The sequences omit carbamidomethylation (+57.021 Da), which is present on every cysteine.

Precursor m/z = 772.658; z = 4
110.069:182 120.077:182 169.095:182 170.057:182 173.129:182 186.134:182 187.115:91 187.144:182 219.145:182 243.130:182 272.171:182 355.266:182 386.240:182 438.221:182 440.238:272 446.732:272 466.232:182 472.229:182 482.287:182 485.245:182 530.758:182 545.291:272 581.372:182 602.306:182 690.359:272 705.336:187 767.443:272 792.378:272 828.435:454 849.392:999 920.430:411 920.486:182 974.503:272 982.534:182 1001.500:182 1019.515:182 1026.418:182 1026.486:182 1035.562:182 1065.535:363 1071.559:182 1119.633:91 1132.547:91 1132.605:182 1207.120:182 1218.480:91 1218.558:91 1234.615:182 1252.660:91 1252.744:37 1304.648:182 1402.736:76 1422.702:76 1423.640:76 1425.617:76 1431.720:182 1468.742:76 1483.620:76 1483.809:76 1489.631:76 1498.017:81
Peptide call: VTSGSLSTITAAAQLGEPVTALVAGSEGEGVSK
Estimated confidence: 0.90
Modified residues: none | Elemental formula: C131H223N35O50 | Backbone bonds with an ion: 9 of 32 | Neutral mass: 3086.603 Da
Annotation:
a2 173.129
b6 545.291
y13^2+ 602.306
y7 705.336
y8 792.378
b9-H2O 828.435
y9 849.392
y10 920.430
y11-H2O 1001.500
y11 1019.515
b12-H2O 1071.559
y12 1132.605
y14 1304.648

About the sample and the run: Sample details: organism: Schwanniomyces etchellsii; strain: CECT 11406; material: yeast cells. Cleavage enzyme: trypsin. Instrument = TripleTOF 6600+.